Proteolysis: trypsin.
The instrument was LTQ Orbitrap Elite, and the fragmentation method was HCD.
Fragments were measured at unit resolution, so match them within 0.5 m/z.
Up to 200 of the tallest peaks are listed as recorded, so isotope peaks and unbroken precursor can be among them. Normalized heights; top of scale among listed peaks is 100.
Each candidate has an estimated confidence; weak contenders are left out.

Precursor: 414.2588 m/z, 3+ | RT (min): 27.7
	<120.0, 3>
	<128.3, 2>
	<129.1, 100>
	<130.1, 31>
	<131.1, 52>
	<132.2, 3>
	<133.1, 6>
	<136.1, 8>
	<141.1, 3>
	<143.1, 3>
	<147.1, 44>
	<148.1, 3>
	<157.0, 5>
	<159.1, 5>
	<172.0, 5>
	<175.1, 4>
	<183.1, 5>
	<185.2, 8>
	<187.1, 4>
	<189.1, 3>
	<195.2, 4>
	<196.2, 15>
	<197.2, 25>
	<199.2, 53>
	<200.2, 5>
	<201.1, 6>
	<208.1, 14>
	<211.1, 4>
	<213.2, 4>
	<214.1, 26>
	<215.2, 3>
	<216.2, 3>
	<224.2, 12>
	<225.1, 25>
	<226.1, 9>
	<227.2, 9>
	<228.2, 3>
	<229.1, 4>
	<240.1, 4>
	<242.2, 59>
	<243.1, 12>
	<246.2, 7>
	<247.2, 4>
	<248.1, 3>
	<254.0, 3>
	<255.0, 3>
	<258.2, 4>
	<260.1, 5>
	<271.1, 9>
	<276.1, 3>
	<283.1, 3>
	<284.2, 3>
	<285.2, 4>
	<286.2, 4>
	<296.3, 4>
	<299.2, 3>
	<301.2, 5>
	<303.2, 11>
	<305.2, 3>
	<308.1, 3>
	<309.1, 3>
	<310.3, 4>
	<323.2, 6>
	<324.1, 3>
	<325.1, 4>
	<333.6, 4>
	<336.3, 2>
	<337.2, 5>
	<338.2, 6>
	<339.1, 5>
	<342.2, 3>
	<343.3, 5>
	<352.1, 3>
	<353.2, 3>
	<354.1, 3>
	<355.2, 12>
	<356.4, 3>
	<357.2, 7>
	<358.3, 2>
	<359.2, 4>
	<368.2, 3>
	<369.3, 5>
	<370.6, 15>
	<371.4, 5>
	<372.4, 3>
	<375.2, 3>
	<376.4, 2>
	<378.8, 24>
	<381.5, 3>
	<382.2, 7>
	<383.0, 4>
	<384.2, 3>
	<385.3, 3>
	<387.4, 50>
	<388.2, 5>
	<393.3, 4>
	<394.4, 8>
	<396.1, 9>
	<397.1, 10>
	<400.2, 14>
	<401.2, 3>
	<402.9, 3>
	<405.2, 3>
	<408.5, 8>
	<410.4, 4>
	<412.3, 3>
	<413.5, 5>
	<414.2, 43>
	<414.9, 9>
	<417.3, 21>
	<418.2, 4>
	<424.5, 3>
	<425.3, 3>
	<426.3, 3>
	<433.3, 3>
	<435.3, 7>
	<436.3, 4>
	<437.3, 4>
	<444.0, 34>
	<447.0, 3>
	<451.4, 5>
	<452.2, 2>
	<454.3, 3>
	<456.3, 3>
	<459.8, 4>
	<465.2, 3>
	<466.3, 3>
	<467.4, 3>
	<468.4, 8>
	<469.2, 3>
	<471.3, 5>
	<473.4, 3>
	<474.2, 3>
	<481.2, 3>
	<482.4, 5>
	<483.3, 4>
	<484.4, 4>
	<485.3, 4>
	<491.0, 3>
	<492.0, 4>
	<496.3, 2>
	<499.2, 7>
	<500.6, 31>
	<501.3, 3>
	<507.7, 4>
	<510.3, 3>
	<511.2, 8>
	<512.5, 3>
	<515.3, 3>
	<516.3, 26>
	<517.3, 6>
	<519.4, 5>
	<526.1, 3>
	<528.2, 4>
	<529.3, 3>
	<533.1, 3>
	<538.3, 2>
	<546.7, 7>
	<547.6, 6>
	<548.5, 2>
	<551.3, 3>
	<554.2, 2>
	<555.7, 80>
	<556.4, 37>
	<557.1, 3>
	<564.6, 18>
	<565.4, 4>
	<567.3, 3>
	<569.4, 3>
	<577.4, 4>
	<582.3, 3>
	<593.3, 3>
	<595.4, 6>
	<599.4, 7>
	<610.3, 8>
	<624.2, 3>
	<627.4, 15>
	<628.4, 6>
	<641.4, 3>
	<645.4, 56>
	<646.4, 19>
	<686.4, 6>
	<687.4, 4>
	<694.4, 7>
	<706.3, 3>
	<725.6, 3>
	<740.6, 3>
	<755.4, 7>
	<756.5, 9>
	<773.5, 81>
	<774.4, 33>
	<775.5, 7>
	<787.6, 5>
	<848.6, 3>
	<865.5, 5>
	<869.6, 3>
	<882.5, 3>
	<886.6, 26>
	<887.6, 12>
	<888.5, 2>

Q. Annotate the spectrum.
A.
147.1	y(1) +K
246.2	y(2) +V
303.2	y(3) +G
417.3	y(4) +N
516.3	y(5) +V
645.4	y(6) +E
773.5	y(7) +K
387.4	y(7)^2
886.6	y(8) +I
444.0	y(8)^2
500.6	y(9)^2 +I
564.6	y(10)^2 +Q
242.2	b(2) +LQ
355.2	b(3) +I
468.4	b(4) +I
129.1	y(1)-H2O
756.5	y(7)-NH3
224.2	b(2)-H2O
225.1	b(2)-NH3
214.1	a(2)
408.5	parent-H2O^3
356.4	b(3) M+1
418.2	y(4) M+1
469.2	b(4) M+1
517.3	y(5) M+1
646.4	y(6) M+1
774.4	y(7) M+1
887.6	y(8) M+1

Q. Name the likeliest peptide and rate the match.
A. LQIIKEVNGVK (firm)

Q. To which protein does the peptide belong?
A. Peptidase S8 and S53 subtilisin kexin sedolisin (Ccel_3196, B8I0G0, Ruminiclostridium cellulolyticum), residues 44 to 54.

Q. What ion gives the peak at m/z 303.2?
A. At m/z 303.2: y(3), corresponding to the last 3 residues (GVK), charge 1+.

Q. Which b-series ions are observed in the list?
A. b2, b3 and b4.

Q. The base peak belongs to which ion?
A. m/z: 129.1 | Ion: y(1)-H2O | Description: the last residue (K), charge 1+ after loss of water